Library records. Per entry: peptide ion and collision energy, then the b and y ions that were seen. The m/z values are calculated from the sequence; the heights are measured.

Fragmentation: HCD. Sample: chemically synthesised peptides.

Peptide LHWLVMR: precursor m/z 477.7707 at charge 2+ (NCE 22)
175.119 4 y1
251.150 65 b2
306.159 2 y2
405.228 7 y3
421.229 52 y6++
437.230 12 b3
518.312 16 y4
704.391 100 y5
841.450 7 y6

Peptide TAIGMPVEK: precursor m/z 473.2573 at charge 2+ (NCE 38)
147.113 10 y1
173.092 46 b2
236.642 1 y4++
276.155 40 y2
286.176 1 b3
343.198 2 b4
375.224 10 y3
387.215 1 y7++
472.277 100 y4
474.238 1 b5
603.317 7 y5
660.339 31 y6
773.423 10 y7
844.460 1 y8

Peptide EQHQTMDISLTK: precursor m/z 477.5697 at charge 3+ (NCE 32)
147.113 23 y1
248.160 62 y2
281.184 2 y5++
312.640 2 b5++
361.245 26 y3
395.167 13 b3
448.277 100 y4
523.226 7 b4
561.361 37 y5
587.300 3 y10++
624.274 25 b5
676.388 92 y6
807.428 12 y7
870.341 13 b7

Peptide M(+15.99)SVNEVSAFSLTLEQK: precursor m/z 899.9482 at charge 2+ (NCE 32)
147.113 20 y1
235.075 74 b2
275.171 23 y2
334.143 100 b3
404.214 21 y3
448.186 10 b4
517.298 38 y4
577.229 30 b5
618.346 45 y5
731.430 18 y6
818.462 48 y7
965.530 43 y8
1036.567 29 y9
1123.599 98 y10
1222.668 39 y11
1351.710 21 y12
1465.753 26 y13